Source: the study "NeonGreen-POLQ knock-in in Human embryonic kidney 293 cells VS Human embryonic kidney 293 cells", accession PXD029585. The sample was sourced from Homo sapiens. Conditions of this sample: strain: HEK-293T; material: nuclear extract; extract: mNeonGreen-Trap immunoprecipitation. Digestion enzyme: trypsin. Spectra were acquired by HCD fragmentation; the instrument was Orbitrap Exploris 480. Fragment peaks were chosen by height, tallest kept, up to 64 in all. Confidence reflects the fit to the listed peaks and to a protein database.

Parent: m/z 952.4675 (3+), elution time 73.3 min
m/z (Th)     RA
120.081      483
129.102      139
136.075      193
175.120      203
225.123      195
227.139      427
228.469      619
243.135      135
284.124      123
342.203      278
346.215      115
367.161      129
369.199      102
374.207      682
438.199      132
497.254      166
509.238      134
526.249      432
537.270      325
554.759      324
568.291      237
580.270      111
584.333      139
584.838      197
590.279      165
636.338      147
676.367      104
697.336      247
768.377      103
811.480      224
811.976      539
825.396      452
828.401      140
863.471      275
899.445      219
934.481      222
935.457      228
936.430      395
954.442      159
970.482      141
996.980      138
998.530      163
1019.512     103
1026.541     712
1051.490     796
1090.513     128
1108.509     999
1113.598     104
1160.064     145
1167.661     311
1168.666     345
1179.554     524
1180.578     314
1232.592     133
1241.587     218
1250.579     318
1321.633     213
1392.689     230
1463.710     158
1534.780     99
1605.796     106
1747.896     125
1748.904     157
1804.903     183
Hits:
1. [Acetyl]-ALFYVARYPGPDAAAAAGPEGAEAGAHGR 0.99
Mods: acetylation on the N-terminus
Precursor mass error: +0.7 ppm
Backbone bonds with an ion: 21 of 28
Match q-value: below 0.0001
Annotation: immonium F = 120.081, immonium Y = 136.075, y1 = 175.120, b2 = 227.139, internal PDA = 284.124, a3 = 346.215, internal PGPD = 367.161, y3 = 369.199, b3 = 374.207, internal PGPDA = 438.199, y5 = 497.254, internal PGPDAA = 509.238, y11^2 = 526.249, b4 = 537.270, y12^2 = 554.759, y6 = 568.291, y13^2 = 590.279, b5 = 636.338, y7 = 697.336, y8 = 768.377, y9 = 825.396, b7 = 863.471, y10-H2O = 936.430, y10 = 954.442, b8 = 1026.541, y11 = 1051.490, y12-H2O = 1090.513, y12 = 1108.509, y25^2 = 1160.064, y13 = 1179.554, y14-H2O = 1232.592, y26^2 = 1241.587, y14 = 1250.579, y15 = 1321.633, b12 = 1392.689, b13 = 1463.710, b14 = 1534.780, b15 = 1605.796, b17 = 1747.896, b17+i = 1748.904, b18 = 1804.903